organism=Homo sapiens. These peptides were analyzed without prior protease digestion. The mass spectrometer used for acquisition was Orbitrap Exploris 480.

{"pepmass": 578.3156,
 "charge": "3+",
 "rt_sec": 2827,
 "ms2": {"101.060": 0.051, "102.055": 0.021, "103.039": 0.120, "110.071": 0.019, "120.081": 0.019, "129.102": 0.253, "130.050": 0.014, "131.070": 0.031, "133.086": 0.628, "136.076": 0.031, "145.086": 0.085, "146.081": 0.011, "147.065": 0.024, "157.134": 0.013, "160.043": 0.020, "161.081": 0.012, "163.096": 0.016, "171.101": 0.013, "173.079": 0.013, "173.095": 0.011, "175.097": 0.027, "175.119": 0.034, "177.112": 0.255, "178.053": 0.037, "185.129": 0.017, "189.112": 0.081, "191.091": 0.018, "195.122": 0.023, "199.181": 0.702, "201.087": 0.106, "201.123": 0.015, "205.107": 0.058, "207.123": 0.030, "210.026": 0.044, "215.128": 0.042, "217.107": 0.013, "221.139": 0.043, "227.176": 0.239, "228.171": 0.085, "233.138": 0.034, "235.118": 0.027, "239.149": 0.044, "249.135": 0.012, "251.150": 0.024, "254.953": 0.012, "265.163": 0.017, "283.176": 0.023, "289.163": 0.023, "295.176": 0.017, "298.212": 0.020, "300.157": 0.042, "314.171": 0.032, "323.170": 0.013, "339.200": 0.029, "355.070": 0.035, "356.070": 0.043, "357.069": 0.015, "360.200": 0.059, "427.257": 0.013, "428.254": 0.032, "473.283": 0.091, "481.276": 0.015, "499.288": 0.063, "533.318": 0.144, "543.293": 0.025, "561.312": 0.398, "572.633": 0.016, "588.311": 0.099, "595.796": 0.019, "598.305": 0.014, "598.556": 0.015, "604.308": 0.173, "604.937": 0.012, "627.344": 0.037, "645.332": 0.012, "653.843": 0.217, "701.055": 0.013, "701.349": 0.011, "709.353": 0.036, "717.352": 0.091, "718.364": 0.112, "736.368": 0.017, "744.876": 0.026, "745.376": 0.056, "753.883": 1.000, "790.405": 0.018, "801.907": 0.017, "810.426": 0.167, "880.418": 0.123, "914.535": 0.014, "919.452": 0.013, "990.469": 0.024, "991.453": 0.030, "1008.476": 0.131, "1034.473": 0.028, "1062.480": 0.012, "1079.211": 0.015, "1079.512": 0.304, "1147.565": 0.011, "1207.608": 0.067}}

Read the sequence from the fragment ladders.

The precursor's neutral mass is 1731.925 Da, given m/z 578.3156 and charge 3+.

Reading from the C-terminal end, the y series starts at water plus a proton (19.018):
y1 175.119: +156.101 = R
y2 289.163: +114.044 = N
y3 360.200: +71.037 = A
y4 473.283: +113.083 = L/I
y5 588.311: +115.028 = D
y6 717.352: +129.041 = E
y7 880.418: +163.066 = Y
y8 1008.476: +128.058 = Q
y9 1079.512: +71.036 = A
y10 1207.608: +128.096 = K
Last y ion to MH+: 525.32 = residues not identified by this step

b ladder (N-terminus first), start = proton (1.007):
b2 227.176: +226.169 = tentatively L/I + L/I
b3 298.212: +71.036 = A
b4 427.257: +129.045 = E

Given the precursor mass, the b ion at 427.257 and the y ion at 1207.608 break bonds that are 99.07 apart: V

So far the sequence reads [226.169]AEVKAQYEDLANR, with masses in place of the unread parts. L stands for leucine or isoleucine, which have the same mass.

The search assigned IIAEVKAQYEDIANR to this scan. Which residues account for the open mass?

- II: calculated 226.168, observed 226.169
Its calculated mass is 1731.916 Da, and the precursor gives 1731.925.

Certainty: confident
Peak assignments: 175.12 [y1] | 289.16 [y2] | 145.09 [y2 2+] | 360.20 [y3] | 473.28 [y4] | 588.31 [y5] | 717.35 [y6] | 880.42 [y7] | 1008.48 [y8] | 1079.51 [y9] | 1207.61 [y10] | 604.31 [y10 2+] | 653.84 [y11 2+] | 718.36 [y12 2+] | 753.88 [y13 2+] | 810.43 [y14 2+] | 227.18 [b2] | 298.21 [b3] | 427.26 [b4] | 990.47 [y8-H2O] | 991.45 [y8-NH3] | 1062.48 [y9-NH3] | 595.80 [y10-NH3 2+] | 645.33 [y11-NH3 2+] | 709.35 [y12-H2O 2+] | 744.88 [y13-H2O 2+] | 745.38 [y13-NH3 2+] | 801.91 [y14-NH3 2+] | 199.18 [a2] | 572.63 [prec-NH3 3+] | 157.13 [int(IA-CO)] | 185.13 [int(IA)] | 201.09 [int(AE)] | 228.17 [int(VK)] | 300.16 [int(AEV)] | 314.17 [int(IAE)] | 428.25 [int(AEVK)] | 102.06 [imm. E] | 136.08 [imm. Y]